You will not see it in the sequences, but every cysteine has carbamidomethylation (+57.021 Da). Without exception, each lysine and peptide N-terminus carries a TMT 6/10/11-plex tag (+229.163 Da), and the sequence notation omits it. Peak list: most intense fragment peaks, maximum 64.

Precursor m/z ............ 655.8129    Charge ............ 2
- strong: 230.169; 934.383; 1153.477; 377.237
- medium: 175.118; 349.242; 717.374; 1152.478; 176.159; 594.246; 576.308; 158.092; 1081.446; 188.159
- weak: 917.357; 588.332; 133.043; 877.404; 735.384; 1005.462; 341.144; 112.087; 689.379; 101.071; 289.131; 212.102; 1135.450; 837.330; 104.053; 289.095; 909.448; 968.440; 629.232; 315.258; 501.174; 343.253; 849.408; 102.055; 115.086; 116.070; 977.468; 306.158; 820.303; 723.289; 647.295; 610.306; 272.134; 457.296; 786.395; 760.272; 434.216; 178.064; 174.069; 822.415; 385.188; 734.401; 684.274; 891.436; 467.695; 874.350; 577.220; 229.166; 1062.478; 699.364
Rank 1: FPNECQMR
Probability: 99%
Modifications: only the fixed ones | Chemical formula: C52[13C]4H88N15[15N]O16S2 | Monoisotopic mass: 1309.6110 Da | Error: +0.2 ppm | Matched intensity: 70% | Cleavages seen: 7 of 7 | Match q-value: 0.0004 | Protein: Kazal-like domain-containing protein (NEMVEDRAFT_v1g107508, A7S7B8) | Location: 173-180 | Species: Nematostella vectensis | Measured neutral mass: 1309.611 Da | Order not fixed by the main ion series: none
Explained peaks: 101.071: Q immonium, 102.055: E immonium, 104.053: M immonium, 112.087: R-NH3 immonium, 133.043: C(cam) immonium, 158.092: y1-NH3, 175.118: y1, 212.102: int PN, 230.169: intact tag, 289.095: int CQ, 289.131: y2-NH3, 306.158: y2, 341.144: int PNE, 349.242: a1, 377.237: b1, 434.216: y3, 467.695: y7^2+, 501.174: int PNEC, 577.220: y4-NH3, 588.332: b3, 594.246: y4, 629.232: int PNECQ, 647.295: p-NH3^2+, 689.379: a4, 699.364: b4-H2O, 717.374: b4, 723.289: y5, 760.272: int PNECQM, 820.303: y6-NH3, 837.330: y6, 849.408: a5, 877.404: b5, 917.357: y7-NH3, 934.383: y7, 977.468: a6, 1005.462: b6

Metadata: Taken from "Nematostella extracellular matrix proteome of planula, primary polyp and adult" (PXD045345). Organism(s): Nematostella vectensis. Experimental condition: material: decellularized mesoglea (extracellular matrix). Proteolysis was carried out with trypsin. The mass spectrometer was Q Exactive.